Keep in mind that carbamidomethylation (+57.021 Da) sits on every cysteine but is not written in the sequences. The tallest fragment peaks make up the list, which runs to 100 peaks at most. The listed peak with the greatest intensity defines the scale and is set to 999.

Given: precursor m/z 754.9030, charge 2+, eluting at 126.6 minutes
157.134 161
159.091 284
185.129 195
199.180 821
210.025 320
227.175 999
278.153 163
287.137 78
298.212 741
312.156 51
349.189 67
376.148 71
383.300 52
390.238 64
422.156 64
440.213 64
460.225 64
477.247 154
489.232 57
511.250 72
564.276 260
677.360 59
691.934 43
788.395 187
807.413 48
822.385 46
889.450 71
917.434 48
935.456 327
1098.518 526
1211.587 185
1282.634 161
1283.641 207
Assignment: LLALYET(fo)ISQAMK (fairly confident)
Theoretical neutral mass: 1507.7956 Da
Explained intensity: 81%
Bond coverage: 9 of 12
Order not fixed by the main ion series: E6-T7, M12-K13
Labelled peaks: 157.134 [internal-LA-CO]; 185.129 [internal-LA]; 199.180 [a2]; 227.175 [b2]; 278.153 [y2]; 287.137 [internal-SQA]; 298.212 [b3]; 349.189 [y3]; 422.156 [internal-YET(fo)]; 460.225 [y4-NH3]; 477.247 [y4]; 564.276 [y5]; 677.360 [y6]; 788.395 [y7-H2O]; 917.434 [y8-H2O]; 935.456 [y8]; 1098.518 [y9]; 1211.587 [y10]; 1282.634 [y11]; 1283.641 [y11 13C]

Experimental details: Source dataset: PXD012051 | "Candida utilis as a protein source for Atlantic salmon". The sample under study is from Salmo salar. Sample details: material: blood plasma. Digestion of the proteins employed trypsin. Spectra from Q Exactive.